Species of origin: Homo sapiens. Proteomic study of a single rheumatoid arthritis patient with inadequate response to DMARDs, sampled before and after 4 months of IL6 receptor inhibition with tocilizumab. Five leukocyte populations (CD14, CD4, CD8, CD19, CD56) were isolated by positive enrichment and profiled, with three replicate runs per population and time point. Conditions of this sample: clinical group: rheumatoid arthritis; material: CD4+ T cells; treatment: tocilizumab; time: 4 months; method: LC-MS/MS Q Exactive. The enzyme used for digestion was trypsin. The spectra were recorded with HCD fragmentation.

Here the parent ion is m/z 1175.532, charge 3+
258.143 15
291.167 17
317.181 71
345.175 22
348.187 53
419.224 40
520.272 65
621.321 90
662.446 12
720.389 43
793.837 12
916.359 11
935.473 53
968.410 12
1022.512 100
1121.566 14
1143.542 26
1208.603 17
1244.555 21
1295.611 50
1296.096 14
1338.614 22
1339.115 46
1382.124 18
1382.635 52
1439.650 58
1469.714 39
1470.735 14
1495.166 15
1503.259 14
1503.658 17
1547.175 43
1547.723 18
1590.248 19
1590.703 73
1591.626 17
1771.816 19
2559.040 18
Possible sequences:
1) SSGISSQN(+0.98)SSTSDGDRSVSSQSSSSVSSQVTTAGSGK, fair
2) SSGISSQ(+0.98)NSSTSDGDRSVSSQSSSSVSSQVTTAGSGK, speculative
Localization is not certain.
Observed mass: 3523.574 Da
Marked peaks under the best match: 258.143 = int. SGI, 291.167 = y_3, 317.181 = a_4, 345.175 = b_4, 348.187 = y_4, 419.224 = y_5, 520.272 = y_6, 621.321 = y_7, 720.389 = y_8, 935.473 = y_10, 1022.512 = y_11, 1121.566 = y_12, 1143.542 = y_24^2+, 1208.603 = y_13, 1244.555 = y_26^2+, 1338.614 = y_28^2+, 1339.115 = y_28^2+ 13C, 1382.124 = y_29^2+, 1382.635 = y_29^2+ 13C, 1439.650 = y_30^2+, 1469.714 = y_16, 1495.166 = y_31-NH3^2+, 1503.658 = y_31^2+, 1547.175 = y_32^2+, 1590.703 = y_33^2+, 1771.816 = y_19